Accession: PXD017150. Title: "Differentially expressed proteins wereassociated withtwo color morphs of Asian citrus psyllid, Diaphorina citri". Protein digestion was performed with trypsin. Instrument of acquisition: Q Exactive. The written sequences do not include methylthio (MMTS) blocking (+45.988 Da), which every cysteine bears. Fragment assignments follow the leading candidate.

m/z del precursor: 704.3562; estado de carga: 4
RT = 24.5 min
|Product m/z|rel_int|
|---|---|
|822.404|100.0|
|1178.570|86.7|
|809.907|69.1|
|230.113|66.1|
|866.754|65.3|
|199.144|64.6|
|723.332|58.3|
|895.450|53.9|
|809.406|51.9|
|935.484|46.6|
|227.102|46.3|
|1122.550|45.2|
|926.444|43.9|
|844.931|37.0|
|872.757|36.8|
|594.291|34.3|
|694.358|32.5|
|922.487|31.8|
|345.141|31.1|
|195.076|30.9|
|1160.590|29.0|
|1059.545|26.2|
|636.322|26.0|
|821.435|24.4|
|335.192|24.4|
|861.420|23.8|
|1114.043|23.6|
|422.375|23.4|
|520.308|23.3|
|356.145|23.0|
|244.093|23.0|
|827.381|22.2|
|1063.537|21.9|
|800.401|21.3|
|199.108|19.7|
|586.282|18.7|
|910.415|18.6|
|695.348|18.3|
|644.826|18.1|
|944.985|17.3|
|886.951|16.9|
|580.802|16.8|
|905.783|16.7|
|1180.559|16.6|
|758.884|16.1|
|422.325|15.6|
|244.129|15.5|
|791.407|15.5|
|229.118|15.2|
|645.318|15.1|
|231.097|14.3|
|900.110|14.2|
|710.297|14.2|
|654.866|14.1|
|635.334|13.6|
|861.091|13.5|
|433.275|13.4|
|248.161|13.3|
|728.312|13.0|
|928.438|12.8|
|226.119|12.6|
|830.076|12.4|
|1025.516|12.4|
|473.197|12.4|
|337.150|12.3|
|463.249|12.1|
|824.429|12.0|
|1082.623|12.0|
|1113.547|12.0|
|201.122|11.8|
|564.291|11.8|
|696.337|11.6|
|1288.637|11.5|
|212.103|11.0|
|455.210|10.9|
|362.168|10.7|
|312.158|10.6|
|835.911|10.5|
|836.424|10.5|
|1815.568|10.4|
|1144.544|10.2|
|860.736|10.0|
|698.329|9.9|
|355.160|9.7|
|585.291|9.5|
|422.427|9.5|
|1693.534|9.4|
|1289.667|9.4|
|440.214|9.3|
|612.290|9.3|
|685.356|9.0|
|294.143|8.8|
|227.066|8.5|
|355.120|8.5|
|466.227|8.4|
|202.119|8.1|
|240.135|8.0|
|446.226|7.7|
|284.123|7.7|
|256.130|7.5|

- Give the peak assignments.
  [(809.907, "y15²⁺ iso1"), (199.144, "b2"), (895.450, "y17²⁺"), (809.406, "y15²⁺"), (1122.550, "y21²⁺"), (926.444, "b8"), (844.931, "y16²⁺"), (872.757, "y24³⁺"), (694.358, "y13²⁺"), (922.487, "y9"), (1160.590, "y11"), (1059.545, "y10"), (636.322, "y12-NH3²⁺"), (821.435, "y8"), (1114.043, "y21-NH3²⁺"), (520.308, "y5"), (356.145, "int PEE"), (800.401, "y15-H2O²⁺"), (644.826, "y12²⁺"), (944.985, "y18²⁺"), (580.802, "y11²⁺"), (905.783, "y25³⁺"), (1180.559, "b11-NH3"), (758.884, "y14²⁺"), (791.407, "y22³⁺"), (635.334, "y6"), (433.275, "y4"), (1025.516, "b9"), (463.249, "y13³⁺"), (1113.547, "y21-H2O²⁺"), (1288.637, "y12"), (455.210, "b8-NH3²⁺"), (835.911, "y16-H2O²⁺"), (685.356, "y13-H2O²⁺")]

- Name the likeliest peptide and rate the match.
  VVEDKPEEVTATEVQTHTSVDSTGKK - firm

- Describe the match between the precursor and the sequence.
  Error +0.9 ppm vs. calculated m/z 704.3555.

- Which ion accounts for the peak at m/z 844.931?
  The signal at m/z 844.931 corresponds to y16²⁺, namely the last 16 residues (ATEVQTHTSVDSTGKK), charge 2+.

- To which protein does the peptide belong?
  LOW QUALITY PROTEIN: titin-like (LOC103510529, A0A3Q0IVQ8), residues 65 to 90; number of other genes with the same peptide: 1.